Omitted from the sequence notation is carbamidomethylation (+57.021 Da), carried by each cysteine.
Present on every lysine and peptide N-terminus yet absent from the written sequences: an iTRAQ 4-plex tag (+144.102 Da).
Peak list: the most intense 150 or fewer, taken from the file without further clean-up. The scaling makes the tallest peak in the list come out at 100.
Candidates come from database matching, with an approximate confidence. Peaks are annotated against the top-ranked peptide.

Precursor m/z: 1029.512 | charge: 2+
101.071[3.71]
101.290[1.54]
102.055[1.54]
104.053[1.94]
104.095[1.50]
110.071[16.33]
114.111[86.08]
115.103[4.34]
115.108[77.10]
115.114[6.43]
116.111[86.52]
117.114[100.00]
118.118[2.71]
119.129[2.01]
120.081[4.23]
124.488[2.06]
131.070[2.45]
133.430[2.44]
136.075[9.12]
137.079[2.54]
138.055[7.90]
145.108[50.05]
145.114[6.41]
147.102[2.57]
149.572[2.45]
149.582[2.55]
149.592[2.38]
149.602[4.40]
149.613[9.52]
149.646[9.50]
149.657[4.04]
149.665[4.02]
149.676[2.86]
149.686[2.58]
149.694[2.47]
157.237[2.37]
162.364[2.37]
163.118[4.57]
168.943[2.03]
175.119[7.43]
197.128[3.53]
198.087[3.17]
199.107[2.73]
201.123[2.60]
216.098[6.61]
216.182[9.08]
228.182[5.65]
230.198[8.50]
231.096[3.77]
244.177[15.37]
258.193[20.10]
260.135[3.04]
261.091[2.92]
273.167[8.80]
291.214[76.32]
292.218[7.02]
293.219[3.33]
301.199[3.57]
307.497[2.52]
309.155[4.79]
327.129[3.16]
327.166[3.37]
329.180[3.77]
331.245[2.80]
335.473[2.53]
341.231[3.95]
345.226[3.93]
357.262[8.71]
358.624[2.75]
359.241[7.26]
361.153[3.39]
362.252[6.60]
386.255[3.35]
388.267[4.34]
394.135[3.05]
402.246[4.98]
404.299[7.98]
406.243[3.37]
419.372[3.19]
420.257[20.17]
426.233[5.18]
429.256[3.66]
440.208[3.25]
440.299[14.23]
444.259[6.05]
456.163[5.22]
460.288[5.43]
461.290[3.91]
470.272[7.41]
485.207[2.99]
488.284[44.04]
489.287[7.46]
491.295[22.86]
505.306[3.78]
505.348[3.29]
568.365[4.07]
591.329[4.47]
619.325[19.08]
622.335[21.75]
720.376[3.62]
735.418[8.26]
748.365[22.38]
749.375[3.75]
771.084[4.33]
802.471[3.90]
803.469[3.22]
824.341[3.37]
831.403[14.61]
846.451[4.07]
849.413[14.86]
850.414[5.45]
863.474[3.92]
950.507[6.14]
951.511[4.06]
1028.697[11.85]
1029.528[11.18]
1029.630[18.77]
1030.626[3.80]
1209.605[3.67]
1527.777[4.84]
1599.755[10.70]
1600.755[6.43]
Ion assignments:
291.214	y1+
420.257	y2+
491.295	y3+
622.335	y4+
735.418	y5+
863.474	y6+
950.507	y7+
1209.605	y9+
258.193	b1+
359.241	b2+
488.284	b3+
619.325	b4+
748.365	b5+
849.413	b6+
402.246	y2-H2O+
846.451	y6-NH3+
341.231	b2-H2O+
470.272	b3-H2O+
831.403	b6-H2O+
230.198	a1+
331.245	a2+
460.288	a3+
591.329	a4+
720.376	a5+
198.087	internal-QS-H2O
216.098	internal-QS
231.096	internal-TE
261.091	internal-EM
329.180	internal-SQL
361.153	internal-TMQ
101.071	Imm-Q
102.055	Imm-E
104.053	Imm-M
145.108	cleaved tag
114.111	tag reporter
115.103	tag reporter
115.108	tag reporter
115.114	tag reporter
116.111	tag reporter
117.114	tag reporter
118.118	tag reporter 13C
292.218	y1+ 13C
293.219	y1+ 13C2
489.287	b3+ 13C
749.375	b5+ 13C
850.414	b6+ 13C
951.511	y7+ 13C
Suggested sequence: LTEMETMQSQLMAEK (0.99)
Mods: only the fixed ones; Calculated mass: 2057.0087 Da; Share of listed intensity explained: 68%; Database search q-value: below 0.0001; Species: Mus musculus; Stretches of unproven order: M7-Q8

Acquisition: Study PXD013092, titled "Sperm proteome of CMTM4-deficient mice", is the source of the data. Organism of origin: Mus musculus. Sample conditions: material: sperm; itraq mix: Cmtm4 knockout and wild type. The digesting enzyme was trypsin. The measurements were made on Q Exactive.